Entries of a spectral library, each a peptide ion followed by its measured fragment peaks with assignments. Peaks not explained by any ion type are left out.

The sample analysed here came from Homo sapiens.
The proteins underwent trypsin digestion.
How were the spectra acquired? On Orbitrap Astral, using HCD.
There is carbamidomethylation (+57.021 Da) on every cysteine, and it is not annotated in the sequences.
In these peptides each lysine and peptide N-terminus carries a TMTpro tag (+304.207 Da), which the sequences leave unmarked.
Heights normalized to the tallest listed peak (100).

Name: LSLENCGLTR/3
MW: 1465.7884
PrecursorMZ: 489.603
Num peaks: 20
175.119 17 y1
275.079 9 internal-NC
276.167 13 y2
305.213 19 tag ion
418.299 40 b1
446.273 56 y4
477.334 11 a2
487.321 44 b2-H2O
505.329 100 b2
590.418 13 a3
600.405 12 b3-H2O
606.301 31 y5
618.411 27 b3
703.315 17 y6-NH3
720.342 38 y6
747.453 16 b4
831.380 11 y7-H2O
832.365 30 y7-NH3
849.389 19 y7
861.502 9 b5
Chance of being right: 99%